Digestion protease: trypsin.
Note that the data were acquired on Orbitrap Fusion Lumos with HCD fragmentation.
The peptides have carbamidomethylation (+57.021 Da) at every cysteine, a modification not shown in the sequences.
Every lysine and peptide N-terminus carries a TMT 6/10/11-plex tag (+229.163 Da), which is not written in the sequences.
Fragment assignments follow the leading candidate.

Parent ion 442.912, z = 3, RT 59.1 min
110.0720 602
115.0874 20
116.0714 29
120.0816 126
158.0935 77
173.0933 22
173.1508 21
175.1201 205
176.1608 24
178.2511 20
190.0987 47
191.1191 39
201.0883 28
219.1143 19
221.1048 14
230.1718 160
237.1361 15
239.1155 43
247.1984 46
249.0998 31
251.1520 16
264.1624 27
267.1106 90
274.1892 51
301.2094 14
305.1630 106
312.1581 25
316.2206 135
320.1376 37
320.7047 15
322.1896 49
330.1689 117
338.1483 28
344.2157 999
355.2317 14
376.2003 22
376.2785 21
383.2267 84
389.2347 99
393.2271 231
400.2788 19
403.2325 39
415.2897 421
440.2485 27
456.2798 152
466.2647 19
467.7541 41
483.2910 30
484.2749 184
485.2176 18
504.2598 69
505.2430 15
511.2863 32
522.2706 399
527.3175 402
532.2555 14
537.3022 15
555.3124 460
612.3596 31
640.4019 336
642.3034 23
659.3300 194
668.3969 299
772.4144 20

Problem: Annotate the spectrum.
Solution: 110.0720 is imm H; 120.0816 is imm F; 158.0935 is y1-NH3; 173.0933 is int(TA); 175.1201 is y1; 191.1191 is int(AF-CO); 201.0883 is int(EA); 219.1143 is int(AF); 230.1718 is whole tag; 239.1155 is int(HE-CO); 249.0998 is int(HE-H2O); 251.1520 is int(LH); 267.1106 is int(HE); 305.1630 is y2-NH3; 320.1376 is int(HEA-H2O); 322.1896 is y2; 330.1689 is y5 2+; 338.1483 is int(HEA); 355.2317 is a1; 376.2003 is y3-NH3; 383.2267 is b1; 393.2271 is y3; 403.2325 is b5 2+; 456.2798 is a2; 466.2647 is b2-H2O; 467.7541 is b6 2+; 484.2749 is b2; 485.2176 is int(HEAF); 504.2598 is y4-H2O; 505.2430 is y4-NH3; 522.2706 is y4; 527.3175 is a3; 537.3022 is b3-H2O; 555.3124 is b3; 640.4019 is a4; 642.3034 is y5-NH3; 659.3300 is y5; 668.3969 is b4; 772.4144 is y6

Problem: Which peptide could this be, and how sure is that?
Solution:
* H[Oxidation]TALHEAFR (prob. 90%)

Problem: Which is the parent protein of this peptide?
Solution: Cell division protein FtsZ (ftsZ, B8FT51), residues 176 to 184.

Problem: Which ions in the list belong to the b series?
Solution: b1, b2, b3, b4, b5 and b6.

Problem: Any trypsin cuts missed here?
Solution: Zero missed sites.

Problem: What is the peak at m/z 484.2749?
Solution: It is b2 at m/z 484.2749: the first 2 residues (HT), charge 1+.